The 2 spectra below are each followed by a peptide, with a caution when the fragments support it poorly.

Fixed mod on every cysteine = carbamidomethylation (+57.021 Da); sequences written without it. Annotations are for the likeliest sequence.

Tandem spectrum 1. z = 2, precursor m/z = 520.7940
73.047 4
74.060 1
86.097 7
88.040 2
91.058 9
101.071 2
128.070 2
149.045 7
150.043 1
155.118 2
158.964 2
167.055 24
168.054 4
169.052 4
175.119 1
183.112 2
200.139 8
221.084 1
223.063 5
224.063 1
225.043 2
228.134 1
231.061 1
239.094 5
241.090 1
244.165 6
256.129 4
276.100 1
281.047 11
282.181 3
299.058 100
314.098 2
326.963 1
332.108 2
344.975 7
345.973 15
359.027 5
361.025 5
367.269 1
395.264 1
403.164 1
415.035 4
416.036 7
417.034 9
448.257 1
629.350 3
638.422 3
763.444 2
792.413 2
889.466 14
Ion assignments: nothing assigned
Proposed sequence: no reliable match

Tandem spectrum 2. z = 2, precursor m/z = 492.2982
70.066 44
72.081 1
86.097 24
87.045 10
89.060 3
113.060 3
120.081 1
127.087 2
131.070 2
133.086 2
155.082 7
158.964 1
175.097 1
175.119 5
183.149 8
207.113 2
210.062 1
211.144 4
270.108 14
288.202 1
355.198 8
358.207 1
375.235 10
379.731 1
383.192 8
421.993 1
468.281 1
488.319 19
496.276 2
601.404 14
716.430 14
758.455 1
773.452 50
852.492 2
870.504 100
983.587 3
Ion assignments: nothing assigned
Proposed sequence: no peptide assigned

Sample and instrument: The sample comes from Nitrososphaera viennensis EN76. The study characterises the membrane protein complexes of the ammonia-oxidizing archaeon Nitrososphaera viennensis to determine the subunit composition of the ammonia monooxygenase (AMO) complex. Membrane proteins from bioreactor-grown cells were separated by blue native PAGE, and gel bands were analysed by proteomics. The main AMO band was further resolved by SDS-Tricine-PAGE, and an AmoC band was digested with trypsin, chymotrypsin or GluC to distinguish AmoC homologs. Proteolysis was carried out with trypsin. These spectra were measured on Q Exactive HF. Processing: isotope clusters collapsed and converted to charge 1; other peaks left as measured.